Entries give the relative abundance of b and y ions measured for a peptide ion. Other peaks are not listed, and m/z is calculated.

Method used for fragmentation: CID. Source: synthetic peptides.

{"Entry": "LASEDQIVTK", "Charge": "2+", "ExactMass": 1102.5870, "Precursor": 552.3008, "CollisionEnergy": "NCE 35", "peakList": [[185.128, 180, "b2"], [248.160, 160, "y2"], [272.160, 40, "b3"], [347.229, 120, "y3"], [401.203, 60, "b4"], [460.313, 500, "y4"], [495.759, 60, "y9^2"], [516.230, 60, "b5"], [588.372, 100, "y5"], [644.289, 20, "b6"], [703.398, 220, "y6"], [757.373, 80, "b7"], [832.441, 100, "y7"], [856.441, 120, "b8"], [919.473, 1000, "y8"], [957.489, 60, "b9"], [990.510, 80, "y9"]]}

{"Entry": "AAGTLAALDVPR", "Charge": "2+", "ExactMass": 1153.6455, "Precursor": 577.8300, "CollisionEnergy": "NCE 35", "peakList": [[175.119, 47, "y1"], [272.172, 535, "y2"], [301.151, 116, "b4"], [335.698, 23, "y6^2"], [371.240, 419, "y3"], [414.235, 302, "b5"], [427.758, 70, "y8^2"], [478.282, 116, "y9^2"], [485.272, 302, "b6"], [486.267, 721, "y4"], [506.793, 140, "y10^2"], [542.311, 209, "y11^2"], [556.309, 604, "b7"], [599.351, 651, "y5"], [669.393, 419, "b8"], [670.388, 954, "y6"], [741.425, 1000, "y7"], [784.420, 326, "b9"], [854.509, 349, "y8"], [883.488, 395, "b10"], [955.557, 47, "y9"], [980.541, 47, "b11"], [1012.579, 70, "y10"]]}

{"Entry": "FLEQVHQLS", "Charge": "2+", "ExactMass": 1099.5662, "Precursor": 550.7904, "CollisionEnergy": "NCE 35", "peakList": [[219.134, 20, "y2"], [242.629, 10, "y4^2"], [261.160, 140, "b2"], [347.193, 20, "y3"], [377.698, 10, "b6^2"], [390.202, 70, "b3"], [420.714, 30, "y7^2"], [441.727, 120, "b7^2"], [477.256, 50, "y8^2"], [484.251, 1000, "y4"], [498.269, 650, "b8^2"], [518.261, 70, "b4"], [583.320, 90, "y5"], [617.329, 70, "b5"], [711.378, 100, "y6"], [754.388, 70, "b6"], [840.421, 410, "y7"], [882.447, 100, "b7"], [953.505, 20, "y8"], [995.531, 30, "b8"]]}

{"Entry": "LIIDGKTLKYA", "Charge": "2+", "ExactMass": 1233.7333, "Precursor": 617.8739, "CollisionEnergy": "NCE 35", "peakList": [[227.175, 210, "b2"], [253.118, 160, "y2"], [298.176, 20, "y5^2"], [340.259, 30, "b3"], [362.224, 10, "y6^2"], [371.229, 20, "b7^2"], [381.213, 70, "y3"], [390.734, 60, "y7^2"], [427.771, 20, "b8^2"], [448.248, 40, "y8^2"], [455.286, 90, "b4"], [491.818, 30, "b9^2"], [494.297, 50, "y4"], [504.790, 660, "y9^2"], [512.308, 70, "b5"], [561.332, 190, "y10^2"], [573.350, 1000, "b10^2"], [595.345, 210, "y5"], [640.403, 30, "b6"], [723.440, 50, "y6"], [741.451, 70, "b7"], [780.461, 210, "y7"], [854.535, 140, "b8"], [895.488, 230, "y8"], [982.630, 260, "b9"], [1008.572, 410, "y9"]]}

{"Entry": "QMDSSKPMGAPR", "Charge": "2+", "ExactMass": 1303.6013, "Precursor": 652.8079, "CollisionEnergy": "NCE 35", "peakList": [[272.172, 59, "y2"], [400.230, 59, "y4"], [465.745, 118, "y9^2"], [523.258, 118, "y10^2"], [531.271, 59, "y5"], [588.779, 59, "y11^2"], [628.324, 1000, "y6"], [756.419, 118, "y7"], [843.451, 59, "y8"], [930.483, 177, "y9"], [1045.510, 177, "y10"]]}

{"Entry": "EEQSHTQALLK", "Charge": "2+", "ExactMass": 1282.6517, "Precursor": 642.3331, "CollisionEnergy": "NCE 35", "peakList": [[259.092, 71, "b2"], [260.197, 322, "y2"], [373.281, 214, "y3"], [387.151, 107, "b3"], [405.745, 107, "y7^2"], [420.678, 71, "b7^2"], [444.318, 214, "y4"], [449.261, 214, "y8^2"], [456.196, 179, "b8^2"], [474.183, 36, "b4"], [512.738, 107, "b9^2"], [513.291, 643, "y9^2"], [569.280, 464, "b10^2"], [572.377, 250, "y5"], [577.812, 500, "y10^2"], [611.242, 893, "b5"], [673.424, 1000, "y6"], [712.290, 143, "b6"], [810.483, 571, "y7"], [840.348, 107, "b7"], [897.515, 821, "y8"], [911.385, 179, "b8"], [1024.469, 607, "b9"], [1025.574, 464, "y9"], [1137.553, 643, "b10"]]}

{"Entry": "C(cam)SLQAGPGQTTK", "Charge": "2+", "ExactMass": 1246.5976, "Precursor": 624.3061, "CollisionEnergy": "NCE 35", "peakList": [[248.160, 100, "y2"], [349.208, 110, "y3"], [361.154, 210, "b3"], [444.233, 20, "y9^2"], [477.267, 40, "y4"], [489.213, 240, "b4"], [534.288, 10, "y5"], [544.291, 20, "y11^2"], [560.250, 310, "b5"], [617.271, 70, "b6"], [631.341, 230, "y6"], [688.362, 1000, "y7"], [759.400, 740, "y8"], [771.345, 20, "b8"], [887.458, 370, "y9"], [899.404, 110, "b9"], [1000.542, 230, "y10"], [1087.574, 10, "y11"], [1101.499, 50, "b11"]]}

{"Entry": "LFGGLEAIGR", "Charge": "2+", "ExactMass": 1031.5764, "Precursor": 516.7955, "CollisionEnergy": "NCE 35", "peakList": [[232.140, 80, "y2"], [261.160, 210, "b2"], [273.156, 20, "y5^2"], [318.181, 40, "b3"], [329.698, 10, "y6^2"], [345.224, 70, "y3"], [358.208, 10, "y7^2"], [375.203, 40, "b4"], [386.719, 90, "y8^2"], [416.262, 140, "y4"], [460.253, 300, "y9^2"], [488.287, 240, "b5"], [545.304, 250, "y5"], [617.329, 90, "b6"], [658.388, 80, "y6"], [688.366, 40, "b7"], [715.410, 90, "y7"], [772.431, 1000, "y8"], [801.451, 90, "b8"], [858.472, 10, "b9"], [919.500, 60, "y9"]]}

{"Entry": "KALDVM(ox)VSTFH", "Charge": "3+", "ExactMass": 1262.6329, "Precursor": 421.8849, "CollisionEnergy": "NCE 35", "peakList": [[156.077, 40, "y1"], [246.116, 70, "y4^2"], [295.650, 150, "y5^2"], [303.145, 50, "y2"], [313.223, 30, "b3"], [337.681, 1000, "b6^2"], [369.168, 270, "y6^2"], [387.215, 320, "b7^2"], [404.193, 270, "y3"], [428.250, 120, "b4"], [430.731, 150, "b8^2"], [476.216, 40, "y8^2"], [481.255, 20, "b9^2"], [491.225, 750, "y4"], [527.319, 440, "b5"], [532.758, 20, "y9^2"], [554.789, 60, "b10^2"], [568.276, 50, "y10^2"], [590.293, 820, "y5"], [674.354, 440, "b6"], [737.329, 20, "y6"], [773.423, 50, "b7"]]}

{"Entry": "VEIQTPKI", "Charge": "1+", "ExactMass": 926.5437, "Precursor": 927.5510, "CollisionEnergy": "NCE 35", "peakList": [[260.197, 50, "y2"], [342.202, 50, "b3"], [357.250, 730, "y3"], [458.297, 620, "y4"], [470.261, 130, "b4"], [571.309, 550, "b5"], [586.356, 140, "y5"], [668.361, 70, "b6"], [699.440, 1000, "y6"], [796.456, 400, "b7"], [828.483, 50, "y7"]]}

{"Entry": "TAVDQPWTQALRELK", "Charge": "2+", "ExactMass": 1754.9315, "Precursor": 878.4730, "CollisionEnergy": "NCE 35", "peakList": [[260.197, 40, "y2"], [272.160, 20, "b3"], [387.187, 50, "b4"], [389.239, 30, "y3"], [479.788, 10, "y8^2"], [515.246, 70, "b5"], [545.341, 120, "y4"], [572.827, 30, "y9^2"], [612.299, 80, "b6"], [621.354, 90, "y10^2"], [658.425, 90, "y5"], [684.357, 60, "b12^2"], [685.383, 1000, "y11^2"], [729.462, 160, "y6"], [742.896, 250, "y12^2"], [748.878, 140, "b13^2"], [792.431, 170, "y13^2"], [798.378, 30, "b7"], [805.420, 40, "b14^2"], [827.949, 60, "y14^2"], [857.520, 120, "y7"], [899.426, 20, "b8"], [958.568, 170, "y8"], [1027.484, 20, "b9"], [1098.521, 30, "b10"], [1144.647, 90, "y9"], [1211.605, 20, "b11"], [1241.700, 770, "y10"], [1367.707, 60, "b12"], [1369.759, 70, "y11"], [1484.786, 50, "y12"], [1496.749, 140, "b13"], [1609.833, 80, "b14"]]}